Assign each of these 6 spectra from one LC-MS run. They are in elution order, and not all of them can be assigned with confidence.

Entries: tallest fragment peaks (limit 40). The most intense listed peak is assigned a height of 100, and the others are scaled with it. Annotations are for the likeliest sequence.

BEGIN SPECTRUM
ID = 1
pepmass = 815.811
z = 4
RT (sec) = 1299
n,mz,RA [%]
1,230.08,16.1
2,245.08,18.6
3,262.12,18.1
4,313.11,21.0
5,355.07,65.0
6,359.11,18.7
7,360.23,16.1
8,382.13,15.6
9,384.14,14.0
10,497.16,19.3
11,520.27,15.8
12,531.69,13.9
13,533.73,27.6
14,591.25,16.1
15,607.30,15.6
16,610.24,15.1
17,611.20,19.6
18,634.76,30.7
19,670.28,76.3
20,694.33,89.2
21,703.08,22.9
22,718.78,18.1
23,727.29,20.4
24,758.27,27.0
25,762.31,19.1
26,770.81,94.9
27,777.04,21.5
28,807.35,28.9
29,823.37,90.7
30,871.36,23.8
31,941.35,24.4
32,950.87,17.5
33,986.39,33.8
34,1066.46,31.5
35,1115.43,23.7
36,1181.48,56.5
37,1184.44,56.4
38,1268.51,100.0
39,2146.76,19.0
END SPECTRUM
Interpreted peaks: y3 +GKR = 360.23; y4 +C(+57.02) = 520.27; y5 +S = 607.30; y6 +S = 694.33; y7 +E = 823.37; y9 +NE = 1066.46; y9(2+) = 533.73; y10 +D = 1181.48; y10(2+) = 591.25; y11 +S = 1268.51; y11(2+) = 634.76; y12(2+) +A = 670.28; y13(2+) +N = 727.29; y14(2+) +S = 770.81; b2 +FN = 262.12; b6 = 758.27; b7 +I = 871.36; b8 +D = 986.39; b9 +E = 1115.43; y13-NH3(2+) = 718.78; y14-NH3(2+) = 762.31; y17-NH3(2+) = 941.35; b10-H2O = 1184.44; int(NN(+0.98)) = 230.08; int(DE) = 245.08; int(DHE) = 382.13; int(N(+0.98)DHE) = 497.16
Peptide candidates:
* FNN(+0.98)DHEIDESC(+57.02)NDESNASDNEESSC(+57.02)GKR 85%
* FN(+0.98)NDHEIDESC(+57.02)NDESNASDNEESSC(+57.02)GKR 10%
Chemical formula: C124H186N40O60S2
Share of listed intensity explained: 78%

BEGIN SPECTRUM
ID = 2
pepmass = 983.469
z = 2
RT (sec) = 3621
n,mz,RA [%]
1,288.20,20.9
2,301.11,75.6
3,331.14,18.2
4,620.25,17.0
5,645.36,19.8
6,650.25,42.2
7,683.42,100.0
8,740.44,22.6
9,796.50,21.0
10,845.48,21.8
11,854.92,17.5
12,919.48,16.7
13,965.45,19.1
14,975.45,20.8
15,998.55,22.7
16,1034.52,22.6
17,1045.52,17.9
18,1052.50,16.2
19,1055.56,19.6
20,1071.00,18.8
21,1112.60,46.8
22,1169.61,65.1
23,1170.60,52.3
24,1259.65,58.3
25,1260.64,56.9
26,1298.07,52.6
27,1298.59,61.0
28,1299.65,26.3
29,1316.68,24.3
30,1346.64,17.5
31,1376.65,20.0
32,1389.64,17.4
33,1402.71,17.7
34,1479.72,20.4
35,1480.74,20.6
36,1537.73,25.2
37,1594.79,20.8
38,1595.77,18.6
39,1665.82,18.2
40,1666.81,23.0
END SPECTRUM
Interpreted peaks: y2 +LR = 288.20; y6 = 683.42; y7 +I = 796.50; y9 +SD(+57.02) = 1055.56; y10 +N = 1169.61; y11 +F = 1316.68; y13 +DY = 1594.79; y14 +A = 1665.82; b3 +NEG = 301.11; b6 +ADY = 650.25; y11-NH3 = 1299.65
Peptide candidates:
* NEGADYFNSD(+57.02)IGPQILR 15%
* NEGAD(+57.02)YFNSDIGPQILR 15%
* other 70%

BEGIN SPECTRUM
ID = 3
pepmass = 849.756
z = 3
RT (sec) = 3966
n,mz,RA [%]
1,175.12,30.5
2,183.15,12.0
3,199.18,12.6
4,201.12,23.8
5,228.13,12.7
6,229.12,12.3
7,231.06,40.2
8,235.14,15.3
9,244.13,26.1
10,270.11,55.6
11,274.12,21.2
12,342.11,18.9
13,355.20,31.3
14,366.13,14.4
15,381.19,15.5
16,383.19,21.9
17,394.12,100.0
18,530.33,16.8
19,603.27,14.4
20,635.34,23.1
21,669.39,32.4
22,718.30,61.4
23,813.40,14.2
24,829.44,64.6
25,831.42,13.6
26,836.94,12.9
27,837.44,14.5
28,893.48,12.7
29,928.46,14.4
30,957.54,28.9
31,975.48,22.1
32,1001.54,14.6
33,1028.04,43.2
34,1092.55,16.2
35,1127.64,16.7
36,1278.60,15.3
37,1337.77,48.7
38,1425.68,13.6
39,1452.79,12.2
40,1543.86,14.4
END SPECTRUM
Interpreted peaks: no assignments
Peptide candidates: unassigned

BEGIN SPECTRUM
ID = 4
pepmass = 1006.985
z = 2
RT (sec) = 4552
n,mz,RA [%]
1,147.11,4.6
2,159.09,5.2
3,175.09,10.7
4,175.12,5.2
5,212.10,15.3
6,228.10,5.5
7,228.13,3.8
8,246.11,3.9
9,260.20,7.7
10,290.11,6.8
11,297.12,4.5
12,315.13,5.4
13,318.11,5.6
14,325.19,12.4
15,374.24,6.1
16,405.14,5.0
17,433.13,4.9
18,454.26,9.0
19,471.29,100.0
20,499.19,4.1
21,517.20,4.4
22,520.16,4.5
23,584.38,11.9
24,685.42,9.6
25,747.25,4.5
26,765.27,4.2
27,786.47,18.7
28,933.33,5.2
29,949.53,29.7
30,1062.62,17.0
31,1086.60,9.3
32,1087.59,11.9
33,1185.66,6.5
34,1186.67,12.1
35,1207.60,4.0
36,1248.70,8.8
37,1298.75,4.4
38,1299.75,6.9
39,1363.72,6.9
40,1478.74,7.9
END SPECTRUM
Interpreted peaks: y1 +K = 147.11; y2 +L = 260.20; y3 +N = 374.24; y4 +P = 471.29; y5 +L = 584.38; y6 +T = 685.42; y7 +T = 786.47; y8 +Y = 949.53; y9 +L = 1062.62; y10 +W = 1248.70; y11 +D = 1363.72; y12 +D = 1478.74; b3 +SGT = 246.11; b7 = 765.27; y4-NH3 = 454.26; b3-H2O = 228.10; b4-H2O = 315.13; b5-H2O = 517.20; b7-H2O = 747.25; b8-H2O = 933.33; int(PN) = 212.10; int(NL) = 228.13; int(SW(+15.99)) = 290.11; int(W(+15.99)D) = 318.11; int(LPN) = 325.19; int(SW(+15.99)D) = 405.14; int(W(+15.99)DD) = 433.13; immonium W = 159.09
Peptide candidates:
* SGTSW(+15.99)DDWLYTTLPNLK 75%
* other 25%

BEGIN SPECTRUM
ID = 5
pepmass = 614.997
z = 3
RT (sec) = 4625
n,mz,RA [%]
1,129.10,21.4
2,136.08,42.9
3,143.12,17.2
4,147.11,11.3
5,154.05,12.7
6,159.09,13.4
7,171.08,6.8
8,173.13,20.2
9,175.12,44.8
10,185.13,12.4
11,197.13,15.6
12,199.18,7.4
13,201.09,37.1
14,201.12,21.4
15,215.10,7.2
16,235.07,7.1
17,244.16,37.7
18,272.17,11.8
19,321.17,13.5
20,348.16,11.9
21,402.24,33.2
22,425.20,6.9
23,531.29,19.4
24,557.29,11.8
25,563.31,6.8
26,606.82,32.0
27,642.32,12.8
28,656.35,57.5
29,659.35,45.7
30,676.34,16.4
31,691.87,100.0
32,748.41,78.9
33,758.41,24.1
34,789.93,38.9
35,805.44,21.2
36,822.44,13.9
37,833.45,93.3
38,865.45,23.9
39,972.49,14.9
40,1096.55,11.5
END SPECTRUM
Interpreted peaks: no assignments
Peptide candidates: no reliable match

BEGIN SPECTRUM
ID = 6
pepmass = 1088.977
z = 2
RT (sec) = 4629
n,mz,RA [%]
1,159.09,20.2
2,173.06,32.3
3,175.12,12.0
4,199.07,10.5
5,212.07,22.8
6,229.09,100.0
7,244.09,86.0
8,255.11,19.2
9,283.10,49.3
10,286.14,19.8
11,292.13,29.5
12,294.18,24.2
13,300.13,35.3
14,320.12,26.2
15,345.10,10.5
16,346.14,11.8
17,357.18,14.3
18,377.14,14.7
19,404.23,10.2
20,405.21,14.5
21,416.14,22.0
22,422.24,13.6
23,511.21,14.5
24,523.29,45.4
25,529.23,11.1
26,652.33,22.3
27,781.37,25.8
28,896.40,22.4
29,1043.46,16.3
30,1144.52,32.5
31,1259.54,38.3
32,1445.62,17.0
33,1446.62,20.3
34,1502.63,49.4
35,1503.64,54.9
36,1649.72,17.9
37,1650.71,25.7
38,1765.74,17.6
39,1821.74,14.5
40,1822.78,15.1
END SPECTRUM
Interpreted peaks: y2 +FK = 294.18; y3 +Q = 422.24; y4 +T = 523.29; y5 +E = 652.33; y6 +E = 781.37; y7 +D = 896.40; y8 +F = 1043.46; y9 +T = 1144.52; y10 +D = 1259.54; y11 +W = 1445.62; y12 +G = 1502.63; y13 +F = 1649.72; b2 +(+57.02)-NG = 229.09; b3 +A = 300.13; y3-H2O = 404.23; y3-NH3 = 405.21; b2-NH3 = 212.07; b3-NH3 = 283.10; b5-NH3 = 511.21; int(DFG) = 320.12; int(GAID) = 357.18; immonium W = 159.09; y11+i = 1446.62; y12+i = 1503.64; y13+i = 1650.71
Peptide candidates:
* (+57.02)-NGAIDFGWDTFDEETQFK 30%
* other 70%

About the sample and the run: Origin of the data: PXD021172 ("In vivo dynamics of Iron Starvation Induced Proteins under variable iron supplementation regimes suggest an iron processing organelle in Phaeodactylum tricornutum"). Sample: Phaeodactylum tricornutum. Experimental condition: material: cells. The proteins had been digested by trypsin. MS used: Q Exactive Plus.